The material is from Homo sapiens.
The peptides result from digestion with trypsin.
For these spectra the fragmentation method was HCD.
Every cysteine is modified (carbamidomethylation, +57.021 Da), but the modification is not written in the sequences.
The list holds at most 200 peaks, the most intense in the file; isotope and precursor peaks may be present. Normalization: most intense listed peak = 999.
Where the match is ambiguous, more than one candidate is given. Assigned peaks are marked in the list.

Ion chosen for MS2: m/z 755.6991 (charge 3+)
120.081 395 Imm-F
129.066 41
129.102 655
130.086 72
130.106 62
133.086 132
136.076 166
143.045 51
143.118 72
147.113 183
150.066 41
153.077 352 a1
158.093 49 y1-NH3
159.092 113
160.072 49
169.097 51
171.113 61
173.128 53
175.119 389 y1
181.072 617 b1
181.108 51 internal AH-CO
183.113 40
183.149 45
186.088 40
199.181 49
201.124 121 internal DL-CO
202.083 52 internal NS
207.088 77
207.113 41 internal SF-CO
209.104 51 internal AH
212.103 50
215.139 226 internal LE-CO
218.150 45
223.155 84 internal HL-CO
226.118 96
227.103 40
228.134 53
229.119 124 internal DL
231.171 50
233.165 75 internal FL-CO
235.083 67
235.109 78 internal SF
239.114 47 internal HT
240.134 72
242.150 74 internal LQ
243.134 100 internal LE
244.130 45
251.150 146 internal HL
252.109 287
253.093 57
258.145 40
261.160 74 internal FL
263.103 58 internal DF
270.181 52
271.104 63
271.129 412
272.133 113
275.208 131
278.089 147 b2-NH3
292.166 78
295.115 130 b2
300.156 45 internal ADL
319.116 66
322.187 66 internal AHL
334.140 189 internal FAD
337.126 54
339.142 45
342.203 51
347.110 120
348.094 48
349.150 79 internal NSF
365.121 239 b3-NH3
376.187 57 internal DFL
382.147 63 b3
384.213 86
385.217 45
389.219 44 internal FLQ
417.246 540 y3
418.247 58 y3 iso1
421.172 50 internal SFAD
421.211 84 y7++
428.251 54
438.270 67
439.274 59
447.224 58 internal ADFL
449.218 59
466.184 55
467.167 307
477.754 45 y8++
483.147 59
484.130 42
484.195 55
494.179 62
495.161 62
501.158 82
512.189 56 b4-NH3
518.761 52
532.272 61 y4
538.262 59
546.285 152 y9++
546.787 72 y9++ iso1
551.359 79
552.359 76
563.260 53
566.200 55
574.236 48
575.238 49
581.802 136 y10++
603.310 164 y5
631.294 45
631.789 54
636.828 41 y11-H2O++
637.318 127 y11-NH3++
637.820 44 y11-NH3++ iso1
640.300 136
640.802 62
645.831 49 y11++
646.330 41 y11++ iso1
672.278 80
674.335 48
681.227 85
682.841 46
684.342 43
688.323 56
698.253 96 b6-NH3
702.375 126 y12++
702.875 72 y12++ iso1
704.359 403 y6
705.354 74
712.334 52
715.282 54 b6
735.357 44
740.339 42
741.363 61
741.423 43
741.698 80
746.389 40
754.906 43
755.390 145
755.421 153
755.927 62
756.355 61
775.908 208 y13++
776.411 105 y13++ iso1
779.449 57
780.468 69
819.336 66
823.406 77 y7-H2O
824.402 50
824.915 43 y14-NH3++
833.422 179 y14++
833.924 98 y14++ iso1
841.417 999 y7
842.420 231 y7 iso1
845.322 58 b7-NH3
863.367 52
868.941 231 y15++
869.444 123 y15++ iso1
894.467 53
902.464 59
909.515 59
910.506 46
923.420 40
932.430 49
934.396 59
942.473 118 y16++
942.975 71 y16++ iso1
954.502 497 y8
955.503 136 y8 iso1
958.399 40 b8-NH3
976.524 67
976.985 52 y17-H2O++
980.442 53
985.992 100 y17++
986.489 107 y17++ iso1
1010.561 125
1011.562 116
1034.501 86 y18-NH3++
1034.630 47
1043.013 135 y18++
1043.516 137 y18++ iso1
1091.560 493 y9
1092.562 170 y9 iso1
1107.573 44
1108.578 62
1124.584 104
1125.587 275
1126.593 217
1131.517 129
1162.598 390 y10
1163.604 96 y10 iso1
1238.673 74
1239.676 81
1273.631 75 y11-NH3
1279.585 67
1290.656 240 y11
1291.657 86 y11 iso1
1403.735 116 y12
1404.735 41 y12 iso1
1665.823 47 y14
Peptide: (carb)-HNSFADFLQAHLHTADLER
Probability correct: 0.99
PTMs: carbamylation on the N-terminus | Formula: C99H145N31O31 | Monoisotopic mass: 2264.0723 Da | Precursor mass error: +1.4 ppm | Share of listed intensity explained: 57% | Organism: Homo sapiens | Order taken from the database: L17-E18